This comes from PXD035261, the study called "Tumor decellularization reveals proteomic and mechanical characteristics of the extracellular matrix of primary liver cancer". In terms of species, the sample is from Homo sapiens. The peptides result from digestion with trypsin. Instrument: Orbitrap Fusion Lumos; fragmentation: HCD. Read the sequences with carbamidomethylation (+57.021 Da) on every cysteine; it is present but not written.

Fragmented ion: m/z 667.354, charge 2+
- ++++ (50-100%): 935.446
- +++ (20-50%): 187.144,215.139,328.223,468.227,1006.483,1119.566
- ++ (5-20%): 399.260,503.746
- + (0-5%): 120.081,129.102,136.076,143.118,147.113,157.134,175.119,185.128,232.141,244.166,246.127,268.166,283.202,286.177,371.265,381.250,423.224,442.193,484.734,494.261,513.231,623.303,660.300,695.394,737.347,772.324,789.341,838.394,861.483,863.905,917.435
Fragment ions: y1 at 147.113, y3 at 423.224, y4 at 494.261, y5 at 623.303, y6 at 737.347, y7 at 838.394, y8 at 935.446, y8^2+ at 468.227, y9 at 1006.483, y9^2+ at 503.746, y10 at 1119.566, b2 at 215.139, b3 at 328.223, b4 at 399.260, y1-H2O at 129.102, y8-H2O at 917.435, b4-H2O at 381.250, a2 at 187.144, a4 at 371.265, LA-CO internal at 157.134, LA internal at 185.128, PTNE internal at 442.193, PTNEA internal at 513.231, PTNEAF internal at 660.300, imm(F) at 120.081
Candidates:
1) TLLAPTNEAFEK (confidence 99%)
PTMs: none
Monoisotopic mass: 1332.6925 Da
Backbone bonds with an ion: 9 of 11
Source protein: Transforming growth factor-beta-induced protein ig-h3 (TGFBI, Q15582)
Location: 276-287
Organism: Homo sapiens
Peptide ends: one end was not made by the enzyme